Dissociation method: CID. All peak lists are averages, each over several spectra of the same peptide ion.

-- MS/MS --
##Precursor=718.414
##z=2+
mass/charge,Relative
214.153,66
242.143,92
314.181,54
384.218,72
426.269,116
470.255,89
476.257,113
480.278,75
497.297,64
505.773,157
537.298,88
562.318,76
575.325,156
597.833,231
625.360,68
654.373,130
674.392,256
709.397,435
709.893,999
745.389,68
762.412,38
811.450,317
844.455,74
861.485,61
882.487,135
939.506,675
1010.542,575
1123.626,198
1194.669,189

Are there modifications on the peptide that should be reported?
No reportable modification.

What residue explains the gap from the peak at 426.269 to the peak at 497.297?
gap=71.028; residue=alanine (A); residue mass=71.037

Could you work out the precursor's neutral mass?
1434.813 Da. Working: subtract the proton mass 1.00728 from the m/z, then multiply by 2.

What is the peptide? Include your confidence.
QLALAGAHVVMAVR (confidence 99%)

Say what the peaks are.
214.153 -> a2+, 242.143 -> b2+, 426.269 -> b4+, 470.255 -> y9++, 476.257 -> y4+, 480.278 -> b5-NH3+, 497.297 -> b5+, 505.773 -> y10++, 537.298 -> b6-NH3+, 562.318 -> y11++, 575.325 -> y5+, 597.833 -> y12++, 625.360 -> b7+, 654.373 -> y13++, 674.392 -> y6+, 709.397 -> precursor-H2O++, 709.893 -> precursor-NH3++, 745.389 -> b8-NH3+, 762.412 -> b8+, 811.450 -> y7+, 844.455 -> b9-NH3+, 861.485 -> b9+, 882.487 -> y8+, 939.506 -> y9+, 1010.542 -> y10+, 1123.626 -> y11+, 1194.669 -> y12+

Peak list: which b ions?
b2, b4, b5, b7, b8 and b9.

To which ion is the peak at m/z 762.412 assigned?
Ion: b8+. m/z: 762.412. Corresponds to the first 8 residues (QLALAGAH), charge 1+.

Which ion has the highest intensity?
For m/z 709.893, the assignment is precursor-NH3++: the whole peptide after loss of ammonia.